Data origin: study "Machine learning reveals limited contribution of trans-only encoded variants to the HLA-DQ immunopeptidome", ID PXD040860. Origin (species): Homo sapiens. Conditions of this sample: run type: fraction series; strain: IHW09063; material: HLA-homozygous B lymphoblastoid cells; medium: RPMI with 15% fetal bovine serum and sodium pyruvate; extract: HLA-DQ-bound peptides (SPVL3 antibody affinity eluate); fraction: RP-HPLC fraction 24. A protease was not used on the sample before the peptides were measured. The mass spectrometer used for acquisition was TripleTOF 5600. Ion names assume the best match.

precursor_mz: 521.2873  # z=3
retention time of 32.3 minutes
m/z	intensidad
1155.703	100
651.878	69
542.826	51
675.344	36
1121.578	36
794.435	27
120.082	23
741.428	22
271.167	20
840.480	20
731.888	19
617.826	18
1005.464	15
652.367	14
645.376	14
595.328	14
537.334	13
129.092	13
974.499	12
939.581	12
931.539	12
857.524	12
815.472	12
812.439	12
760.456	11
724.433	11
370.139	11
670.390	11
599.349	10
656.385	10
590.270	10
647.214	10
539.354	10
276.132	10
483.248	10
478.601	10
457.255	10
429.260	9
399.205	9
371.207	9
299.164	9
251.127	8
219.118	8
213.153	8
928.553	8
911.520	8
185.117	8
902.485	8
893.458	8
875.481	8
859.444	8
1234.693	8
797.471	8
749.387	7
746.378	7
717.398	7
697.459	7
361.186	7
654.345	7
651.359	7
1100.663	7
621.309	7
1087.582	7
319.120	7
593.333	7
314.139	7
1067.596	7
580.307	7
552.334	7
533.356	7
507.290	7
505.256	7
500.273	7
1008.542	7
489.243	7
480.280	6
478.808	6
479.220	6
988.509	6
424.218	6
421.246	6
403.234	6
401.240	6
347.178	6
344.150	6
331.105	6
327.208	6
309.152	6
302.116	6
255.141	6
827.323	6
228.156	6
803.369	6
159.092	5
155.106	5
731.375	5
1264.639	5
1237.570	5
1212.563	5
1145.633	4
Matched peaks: 120.082 (immonium F), 213.153 (b2), 483.248 (y4), 500.273 (b5), 580.307 (y5), 651.359 (y6), 654.345 (b7), 794.435 (b9-H2O), 812.439 (b9), 893.458 (b10-H2O), 911.520 (b10)
Call: VIMVGPGTGVAPFIGF [probable, 90%]
Molecular formula: C75H116N16O18S; Matched intensity: 11%; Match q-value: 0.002; Protein: NADPH--cytochrome P450 reductase (POR, P16435); Measured neutral mass: 1560.840 Da